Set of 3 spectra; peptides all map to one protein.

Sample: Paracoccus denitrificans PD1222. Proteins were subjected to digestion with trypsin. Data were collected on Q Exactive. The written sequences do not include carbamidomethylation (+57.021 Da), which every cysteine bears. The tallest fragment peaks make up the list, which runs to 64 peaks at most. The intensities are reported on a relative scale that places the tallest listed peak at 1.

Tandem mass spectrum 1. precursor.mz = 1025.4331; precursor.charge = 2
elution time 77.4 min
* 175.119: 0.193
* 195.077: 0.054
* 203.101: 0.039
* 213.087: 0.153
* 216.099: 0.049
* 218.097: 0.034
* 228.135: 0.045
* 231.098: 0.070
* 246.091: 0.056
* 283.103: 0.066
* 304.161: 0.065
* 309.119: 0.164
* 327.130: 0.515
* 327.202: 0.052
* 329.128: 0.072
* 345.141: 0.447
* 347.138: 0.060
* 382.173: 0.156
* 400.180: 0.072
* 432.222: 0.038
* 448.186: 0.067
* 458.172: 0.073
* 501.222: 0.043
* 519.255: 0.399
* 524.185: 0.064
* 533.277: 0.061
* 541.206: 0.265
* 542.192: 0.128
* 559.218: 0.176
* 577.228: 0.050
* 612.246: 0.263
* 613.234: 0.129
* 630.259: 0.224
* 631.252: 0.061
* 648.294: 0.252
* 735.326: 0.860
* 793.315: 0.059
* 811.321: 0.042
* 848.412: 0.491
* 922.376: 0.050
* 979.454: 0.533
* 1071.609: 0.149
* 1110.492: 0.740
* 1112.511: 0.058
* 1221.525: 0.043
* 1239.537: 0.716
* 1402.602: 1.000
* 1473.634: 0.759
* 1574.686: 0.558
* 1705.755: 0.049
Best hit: ETNMTAYEMMLSESQER
Est. probability: 99%
Next best: n/a
Annotated peaks:
  1402.602 y11
  735.326 y6
  1473.634 y12
  1110.492 y9
  1239.537 y10
  1574.686 y13
  979.454 y8
  327.130 b3-H2O
  848.412 y7
  345.141 b3
  519.255 y4
  648.294 y5
  630.259 b6-H2O
  175.119 y1
  559.218 b5-H2O
  213.087 b2-H2O
  458.172 b4-H2O
  329.128 internal TNM-H2O
  231.098 b2
  448.186 internal TNMT
  304.161 y2
  347.138 internal TNM
  793.315 b7-H2O
  246.091 internal NM
  577.228 b5
  216.099 internal TN
  1221.525 y10-H2O
  811.321 b7
  203.101 a2
  432.222 y3
  218.097 internal NM-CO

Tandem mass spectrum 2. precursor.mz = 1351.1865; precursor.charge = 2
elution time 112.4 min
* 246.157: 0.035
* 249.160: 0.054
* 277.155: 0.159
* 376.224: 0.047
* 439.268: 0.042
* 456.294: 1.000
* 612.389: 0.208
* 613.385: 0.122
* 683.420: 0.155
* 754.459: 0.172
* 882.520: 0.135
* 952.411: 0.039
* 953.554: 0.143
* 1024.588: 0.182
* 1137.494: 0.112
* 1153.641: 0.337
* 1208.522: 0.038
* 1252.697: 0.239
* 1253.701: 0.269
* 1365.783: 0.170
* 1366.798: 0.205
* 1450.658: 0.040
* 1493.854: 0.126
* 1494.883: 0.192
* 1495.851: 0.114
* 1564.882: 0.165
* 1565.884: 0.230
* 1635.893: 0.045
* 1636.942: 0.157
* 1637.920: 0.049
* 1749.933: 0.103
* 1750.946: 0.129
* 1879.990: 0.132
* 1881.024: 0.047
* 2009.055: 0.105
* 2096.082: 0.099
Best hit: YLVACSEENAAQLVEAAQAAGVPLAR
Est. probability: 99%
Next best: n/a
Annotated peaks:
  456.294 y4
  1153.641 y12
  1253.701 y13 isotope
  1252.697 y13
  1565.884 y16 isotope
  612.389 y6
  1366.798 y14 isotope
  1024.588 y11
  754.459 y8
  1365.783 y14
  1564.882 y16
  277.155 b2
  683.420 y7
  953.554 y10
  882.520 y9
  1750.946 y18 isotope
  1493.854 y15
  1137.494 b10
  1749.933 y18
  249.160 a2
  376.224 b3
  1635.893 y17
  439.268 y4-NH3
  952.411 b8
  1208.522 b11
  246.157 y2

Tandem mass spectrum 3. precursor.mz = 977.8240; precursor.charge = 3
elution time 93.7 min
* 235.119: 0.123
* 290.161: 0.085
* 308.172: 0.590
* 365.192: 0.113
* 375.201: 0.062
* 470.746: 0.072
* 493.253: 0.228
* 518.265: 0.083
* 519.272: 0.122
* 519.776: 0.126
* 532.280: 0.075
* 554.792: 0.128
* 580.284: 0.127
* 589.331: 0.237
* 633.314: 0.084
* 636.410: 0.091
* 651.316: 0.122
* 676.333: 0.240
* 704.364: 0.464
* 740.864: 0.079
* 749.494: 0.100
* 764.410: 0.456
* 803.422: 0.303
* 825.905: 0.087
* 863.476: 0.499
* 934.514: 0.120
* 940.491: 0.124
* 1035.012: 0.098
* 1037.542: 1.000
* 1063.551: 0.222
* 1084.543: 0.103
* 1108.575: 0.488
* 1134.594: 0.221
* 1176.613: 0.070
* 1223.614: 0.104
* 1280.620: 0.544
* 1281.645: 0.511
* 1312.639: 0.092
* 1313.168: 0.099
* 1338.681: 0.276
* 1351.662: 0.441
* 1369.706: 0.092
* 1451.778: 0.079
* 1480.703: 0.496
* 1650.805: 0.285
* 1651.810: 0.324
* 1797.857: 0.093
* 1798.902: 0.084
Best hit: GHLGQSALVAEAFGIEAGDAPHVDLTAER
Est. probability: 99%
Next best: n/a
Annotated peaks:
  1037.542 y9
  308.172 b3
  1280.620 y12
  1281.645 b13
  863.476 b9
  1480.703 y14
  1108.575 y10
  704.364 y6
  764.410 b8
  1351.662 y13
  1651.810 y16 isotope
  803.422 y7
  1650.805 y16
  1338.681 b14
  676.333 y13^2+
  589.331 y5
  493.253 b5
  1063.551 b11
  1134.594 b12
  554.792 y10^2+
  580.284 b6
  519.776 y9^2+ isotope
  940.491 y8
  235.119 internal PH
  519.272 y9^2+
  651.316 b7
  934.514 b10
  365.192 b4
  1223.614 y11
  1084.543 y21^2+
  1035.012 y20^2+
  1797.857 y17
  1312.639 y26^2+
  825.905 y16^2+
  290.161 b3-H2O
  633.314 b7-H2O
  1451.778 b15
  740.864 y14^2+
  532.280 b11^2+
  470.746 y8^2+
  1176.613 y23^2+
  375.201 y3

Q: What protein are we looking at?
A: Phosphoribosylformylglycinamidine synthase subunit PurL (purL, A1B943).

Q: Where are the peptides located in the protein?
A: ETNMTAYEMMLSESQER (298-314), GHLGQSALVAEAFGIEAGDAPHVDLTAER (575-603), YLVACSEENAAQLVEAAQAAGVPLAR (660-685).

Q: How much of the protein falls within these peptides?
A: Covered residues: 72/723 (10%).